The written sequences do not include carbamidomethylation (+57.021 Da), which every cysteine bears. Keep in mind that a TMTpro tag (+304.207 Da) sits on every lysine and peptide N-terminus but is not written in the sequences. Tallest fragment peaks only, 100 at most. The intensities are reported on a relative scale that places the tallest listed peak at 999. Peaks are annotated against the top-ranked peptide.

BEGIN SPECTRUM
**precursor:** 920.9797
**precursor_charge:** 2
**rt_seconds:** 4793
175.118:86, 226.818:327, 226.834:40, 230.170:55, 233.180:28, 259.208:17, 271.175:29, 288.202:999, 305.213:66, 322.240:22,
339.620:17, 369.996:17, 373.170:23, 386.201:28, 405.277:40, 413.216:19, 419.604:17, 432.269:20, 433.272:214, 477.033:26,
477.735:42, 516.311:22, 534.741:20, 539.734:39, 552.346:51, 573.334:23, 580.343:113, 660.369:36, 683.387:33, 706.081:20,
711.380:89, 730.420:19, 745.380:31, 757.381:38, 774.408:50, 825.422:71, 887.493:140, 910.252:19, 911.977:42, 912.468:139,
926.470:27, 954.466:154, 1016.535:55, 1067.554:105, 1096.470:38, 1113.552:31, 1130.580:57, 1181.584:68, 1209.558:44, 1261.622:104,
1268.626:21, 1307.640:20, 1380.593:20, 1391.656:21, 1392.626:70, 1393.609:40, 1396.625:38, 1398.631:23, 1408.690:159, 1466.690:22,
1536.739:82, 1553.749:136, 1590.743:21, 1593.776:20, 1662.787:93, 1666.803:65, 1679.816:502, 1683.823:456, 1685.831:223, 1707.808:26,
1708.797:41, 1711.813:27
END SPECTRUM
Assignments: 175.118 -> y1; 288.202 -> y2; 516.311 -> y4; 573.334 -> y5; 660.369 -> y6; 774.408 -> y7; 887.493 -> y8; 1016.535 -> y9; 1130.580 -> y10; 1261.622 -> y11; 1408.690 -> y12; 433.272 -> b1; 580.343 -> b2; 711.380 -> b3; 825.422 -> b4; 954.466 -> b5; 1067.554 -> b6; 1181.584 -> b7; 1268.626 -> b8; 1553.749 -> b11; 271.175 -> y2-NH3; 386.201 -> y3-NH3; 757.381 -> y7-NH3; 1113.552 -> y10-NH3; 1391.656 -> y12-NH3; 1307.640 -> b9-H2O; 1536.739 -> b11-NH3; 405.277 -> a1; 552.346 -> a2; 683.387 -> a3; 926.470 -> a5; 911.977 -> precursor-H2O 2+; 912.468 -> precursor-NH3 2+; 373.170 -> int SGLD; 305.213 -> whole tag
Hits:
* QFMNELNSGLDLR (prob. 0.99)
Monoisotopic mass: 1839.9474 Da
Bonds covered: 11 of 12
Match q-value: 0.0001
Observed mass: 1839.945 Da
Stretches of unproven order: L10-D11

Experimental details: Digestion protease: trypsin. Measured on Orbitrap Fusion Lumos.